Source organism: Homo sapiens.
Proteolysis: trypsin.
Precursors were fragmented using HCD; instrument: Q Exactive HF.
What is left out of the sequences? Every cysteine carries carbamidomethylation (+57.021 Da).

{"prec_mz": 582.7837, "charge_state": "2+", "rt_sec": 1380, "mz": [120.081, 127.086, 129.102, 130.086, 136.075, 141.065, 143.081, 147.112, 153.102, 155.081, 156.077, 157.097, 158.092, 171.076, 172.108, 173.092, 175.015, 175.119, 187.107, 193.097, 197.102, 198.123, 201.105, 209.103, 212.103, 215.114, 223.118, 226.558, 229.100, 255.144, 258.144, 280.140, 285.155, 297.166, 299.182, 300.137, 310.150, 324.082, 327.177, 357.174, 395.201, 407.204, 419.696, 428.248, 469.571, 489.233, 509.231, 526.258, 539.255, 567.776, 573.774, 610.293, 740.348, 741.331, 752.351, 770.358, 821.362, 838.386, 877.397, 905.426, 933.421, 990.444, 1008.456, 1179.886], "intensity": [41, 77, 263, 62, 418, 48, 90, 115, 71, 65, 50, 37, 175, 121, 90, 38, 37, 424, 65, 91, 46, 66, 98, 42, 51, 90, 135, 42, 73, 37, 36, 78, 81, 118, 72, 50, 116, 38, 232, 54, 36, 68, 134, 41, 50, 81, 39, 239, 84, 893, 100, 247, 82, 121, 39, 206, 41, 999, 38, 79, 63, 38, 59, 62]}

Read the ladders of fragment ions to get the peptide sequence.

The precursor's neutral mass is 1163.553 Da, given m/z 582.7837 and charge 2+.

Starting from water plus a proton (19.018), the y series reads from the C-terminus:
y1 175.119: +156.101 = R
y3 395.201: +220.082 = perhaps G + Y (order unknown)
y5 539.255: +144.054 = perhaps G + S (order unknown)
y6 610.293: +71.038 = A
y7 741.331: +131.038 = M
y8 838.386: +97.055 = P
Last y ion to whole peptide (MH+): 326.17 = an unassigned stretch

b ladder (N-terminus first), start = proton (1.007):
b? 171.076: +170.069 = an unassigned stretch
b? 327.177: +156.101 = R
b? 770.358: +443.181 = an unassigned stretch
b? 933.421: +163.063 = Y
b? 990.444: +57.023 = G
From the end of the b ladder to the whole peptide (MH+, less water): 156.11 = R

These singly charged ions give only part of the sequence: <gap 170.069>RPMA<gap 144.054>YGR.

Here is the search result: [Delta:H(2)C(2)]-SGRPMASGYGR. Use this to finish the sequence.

- [Delta:H(2)C(2)]-SG: calculated 170.069, observed 170.069
- SG: calculated 144.053, observed 144.054
Its calculated mass is 1163.551 Da, and the precursor gives 1163.553.

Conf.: 0.90
Peak identities: 136.08 -> immonium Y, 143.08 -> a2, 158.09 -> y1-NH3, 171.08 -> b2, 175.12 -> y1, 201.11 -> PM-CO internal, 215.11 -> y2-NH3, 229.10 -> PM internal, 299.18 -> a3, 300.14 -> PMA internal, 310.15 -> b3-NH3, 327.18 -> b3, 357.17 -> b7^2, 395.20 -> y3, 407.20 -> b4-NH3, 419.70 -> y8^2, 489.23 -> y9-NH3^2, 526.26 -> y10^2, 539.26 -> y5, 573.77 -> prec-H2O^2, 610.29 -> y6, 741.33 -> y7, 752.35 -> b8-H2O, 770.36 -> b8, 821.36 -> y8-NH3, 838.39 -> y8, 905.43 -> a9, 933.42 -> b9, 990.44 -> b10